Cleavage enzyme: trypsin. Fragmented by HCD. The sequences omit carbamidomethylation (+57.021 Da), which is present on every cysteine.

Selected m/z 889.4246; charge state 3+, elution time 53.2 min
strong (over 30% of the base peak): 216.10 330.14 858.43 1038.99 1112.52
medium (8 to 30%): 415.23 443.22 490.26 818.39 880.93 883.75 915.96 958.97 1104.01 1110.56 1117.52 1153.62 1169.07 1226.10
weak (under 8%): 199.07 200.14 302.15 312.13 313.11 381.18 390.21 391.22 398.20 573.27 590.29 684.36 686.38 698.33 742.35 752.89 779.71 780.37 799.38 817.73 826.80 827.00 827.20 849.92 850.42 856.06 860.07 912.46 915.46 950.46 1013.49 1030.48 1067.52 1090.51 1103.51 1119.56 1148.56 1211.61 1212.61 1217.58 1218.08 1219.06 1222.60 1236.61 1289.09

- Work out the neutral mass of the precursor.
  Using (m/z − 1.00728) × 3, the mass is 2665.252 Da.

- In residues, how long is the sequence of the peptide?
  22 amino acid residues.

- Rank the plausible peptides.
  TNNIFCSNPNHRTPTLTSIYCR (prob. 99%)

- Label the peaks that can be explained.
  y18^2 = 1112.52, b2 = 216.10, y17^2 = 1038.99, b3 = 330.14, y14^2 = 858.43, y16^2 = 958.97, y9 = 1110.56, a4 = 415.23, y19^2 = 1169.07, b4 = 443.22, y18-17^2 = 1104.01, y20^2 = 1226.10, p-17^3 = 883.75, y15^2 M+1 = 915.96, y6 = 799.38, y12^2 = 752.89, y11^2 = 684.36, y17-17^2 = 1030.48, y15^2 = 915.46, y10 M+1 = 1212.61, y10 = 1211.61, b3-17 = 313.11, y20-17^2 M+1 = 1218.08, y7 = 912.46, b5-17 = 573.27, y14-17^2 = 849.92, y20^3 = 817.73, y16-17^2 = 950.46, b5 = 590.29, b3-18 = 312.13, y18-18^2 = 1103.51, y5 = 698.33, y19^3 = 779.71, b2-17 = 199.07, a3 = 302.15, y20-17^2 = 1217.58